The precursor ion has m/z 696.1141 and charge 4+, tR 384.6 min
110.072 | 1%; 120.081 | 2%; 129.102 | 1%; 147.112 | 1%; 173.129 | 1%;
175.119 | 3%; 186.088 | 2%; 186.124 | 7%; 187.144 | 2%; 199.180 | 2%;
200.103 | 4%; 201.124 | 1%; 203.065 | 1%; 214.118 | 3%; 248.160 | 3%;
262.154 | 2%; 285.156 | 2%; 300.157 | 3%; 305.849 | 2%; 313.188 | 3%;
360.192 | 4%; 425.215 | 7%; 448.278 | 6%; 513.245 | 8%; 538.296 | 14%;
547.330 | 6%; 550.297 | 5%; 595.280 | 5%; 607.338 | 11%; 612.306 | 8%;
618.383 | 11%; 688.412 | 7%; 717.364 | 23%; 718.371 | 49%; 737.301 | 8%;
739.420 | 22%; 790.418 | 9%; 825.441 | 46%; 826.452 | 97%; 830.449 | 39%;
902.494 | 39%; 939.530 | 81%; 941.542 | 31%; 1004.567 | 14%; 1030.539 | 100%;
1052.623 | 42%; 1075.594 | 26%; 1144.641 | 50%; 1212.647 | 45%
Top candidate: NVANNVSDETIDALIHAGETVAVSLTK
Confidence: probable
Precursor mass error: +2.9 ppm
Bond coverage: 11 of 26
Protein: Oligoendopeptidase F, putative (BN1205_067420, B9Q811)
Protein's organism: Toxoplasma gondii
Precursor neutral mass: 2780.427 Da
Stretches of unproven order: N1-V2, S7-I15, G18-V21, A22-V23, S24-L25
Explained peaks:
imm. H 110.07
y1-H2O 129.10
y1 147.11
a2 186.12
b2 214.12
y2 248.16
b3 285.16
y4 448.28
b5 513.25
y11++ 538.30
b6-NH3 595.28
b6 612.31
y6 618.38
y10 1004.57
y11 1075.59
y12 1212.65

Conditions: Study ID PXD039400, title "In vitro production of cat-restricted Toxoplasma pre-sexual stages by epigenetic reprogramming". Species in the dataset: Homo sapiens and Toxoplasma gondii RH. The sample: strain: RH AP2XII-1 mAID / AP2XI-2 mAID; material: infected human foreskin fibroblast cells; genotype: AP2XII-1 and AP2XI-2 conditional double knockdown (auxin-inducible degron); treatment: indole-3-acetic acid (AP2 depletion); time: 48 h; medium: DMEM with 10% fetal bovine serum. Cleavage enzyme: trypsin. The mass spectrometer was Q Exactive HF.